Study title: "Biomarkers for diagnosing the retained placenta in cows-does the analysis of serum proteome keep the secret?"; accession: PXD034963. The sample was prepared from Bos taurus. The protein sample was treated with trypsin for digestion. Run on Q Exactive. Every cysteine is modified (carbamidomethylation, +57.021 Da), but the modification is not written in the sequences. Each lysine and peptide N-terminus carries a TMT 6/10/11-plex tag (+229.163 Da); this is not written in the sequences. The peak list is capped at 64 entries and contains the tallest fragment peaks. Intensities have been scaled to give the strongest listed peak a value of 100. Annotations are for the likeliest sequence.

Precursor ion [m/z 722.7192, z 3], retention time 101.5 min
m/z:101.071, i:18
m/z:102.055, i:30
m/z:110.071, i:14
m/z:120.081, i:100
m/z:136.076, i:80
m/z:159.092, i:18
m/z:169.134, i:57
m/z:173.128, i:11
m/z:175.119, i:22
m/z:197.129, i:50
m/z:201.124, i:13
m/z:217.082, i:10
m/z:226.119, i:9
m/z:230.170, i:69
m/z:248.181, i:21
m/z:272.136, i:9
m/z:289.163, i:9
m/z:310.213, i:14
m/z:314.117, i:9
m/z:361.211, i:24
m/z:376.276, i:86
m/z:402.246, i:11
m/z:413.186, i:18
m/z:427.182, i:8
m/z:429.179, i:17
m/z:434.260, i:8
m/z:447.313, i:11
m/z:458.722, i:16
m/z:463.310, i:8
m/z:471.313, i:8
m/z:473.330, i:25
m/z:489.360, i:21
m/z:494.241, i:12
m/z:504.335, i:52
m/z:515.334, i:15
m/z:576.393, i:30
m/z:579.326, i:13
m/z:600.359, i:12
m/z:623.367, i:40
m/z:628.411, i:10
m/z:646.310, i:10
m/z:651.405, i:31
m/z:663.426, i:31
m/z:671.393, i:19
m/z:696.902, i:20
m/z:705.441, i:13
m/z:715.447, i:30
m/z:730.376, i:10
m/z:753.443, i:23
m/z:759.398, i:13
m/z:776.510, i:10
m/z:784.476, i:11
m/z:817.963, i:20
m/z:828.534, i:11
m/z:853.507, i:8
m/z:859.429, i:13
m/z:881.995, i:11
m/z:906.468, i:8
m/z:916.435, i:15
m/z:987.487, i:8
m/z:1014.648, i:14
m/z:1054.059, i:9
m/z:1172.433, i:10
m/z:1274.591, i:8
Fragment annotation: Imm-Q (101.071); Imm-E (102.055); Imm-F (120.081); y1+ (175.119); cleaved tag (230.170); y2-NH3+ (272.136); y2+ (289.163); b2+ (471.313); b3+ (600.359); y5+ (646.310); b4+ (671.393); y6+ (759.398); b5+ (784.476); y7+ (906.468)
ID: QLEALSFNQFLEEVNR (confident)
Formula: C94[13C]4H153N24[15N]O30
Error: +1.8 ppm
Cleavages seen: 9 of 15
Protein match: Apolipoprotein B (APOB, E1BNR0)
Order taken from the database: Q1-L2, S6-Q9, E12-V14